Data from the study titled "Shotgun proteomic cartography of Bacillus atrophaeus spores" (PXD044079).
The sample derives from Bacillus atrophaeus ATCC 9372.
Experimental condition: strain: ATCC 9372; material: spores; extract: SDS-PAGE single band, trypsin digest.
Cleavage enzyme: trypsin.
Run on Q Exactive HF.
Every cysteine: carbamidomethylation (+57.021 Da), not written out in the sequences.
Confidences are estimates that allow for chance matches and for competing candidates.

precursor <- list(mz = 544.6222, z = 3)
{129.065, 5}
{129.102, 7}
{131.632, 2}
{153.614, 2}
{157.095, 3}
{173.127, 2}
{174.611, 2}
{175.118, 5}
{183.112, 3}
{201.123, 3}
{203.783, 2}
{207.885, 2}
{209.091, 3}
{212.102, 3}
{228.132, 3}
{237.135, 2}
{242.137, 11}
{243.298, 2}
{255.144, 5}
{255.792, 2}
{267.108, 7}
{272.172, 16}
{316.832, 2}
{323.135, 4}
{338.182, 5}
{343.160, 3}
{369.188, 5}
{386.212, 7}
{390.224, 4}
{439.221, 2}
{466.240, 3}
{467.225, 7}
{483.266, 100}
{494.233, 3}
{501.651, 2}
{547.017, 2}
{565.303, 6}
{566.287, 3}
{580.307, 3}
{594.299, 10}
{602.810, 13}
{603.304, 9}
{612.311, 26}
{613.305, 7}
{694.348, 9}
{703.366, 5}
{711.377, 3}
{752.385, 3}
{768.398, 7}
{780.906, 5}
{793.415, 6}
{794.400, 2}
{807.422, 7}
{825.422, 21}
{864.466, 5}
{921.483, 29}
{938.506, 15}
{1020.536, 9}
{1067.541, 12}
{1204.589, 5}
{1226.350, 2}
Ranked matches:
1. AGVTVHELGGVEPNPR | 0.99
Chemical formula: C70H114N22O23
Error: +1.3 ppm
Matched intensity: 84%
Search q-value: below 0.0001
From protein: YugJ (BATR1942_13530, A0ABN3ZCA4)
Fragment assignments:
y4 483.27
b10 921.48
y5 612.31
y8 825.42
y2 272.17
y9 938.51
y11^2 602.81
y10 1067.54
y4^2 242.14
y5-H2O 594.30
b7 694.35
b11 1020.54
b8 807.42
int GV-CO 129.10
y3 386.21
y7 768.40
int HE 267.11
int TVHE 467.23
b6 565.30
y2-NH3 255.14
b2 129.07
y3-NH3 369.19
b9 864.47
y11 1204.59
y1 175.12
y15^2 780.91
int TVH 338.18
int VT-H2O 183.11
b3 228.13
y6 711.38
y14^2 752.39
int VT 201.12
int PN 212.10
int GGVE 343.16
y4-NH3 466.24
b12-H2O^2 566.29
int GV 157.10
int VH 237.14
int VT-CO 173.13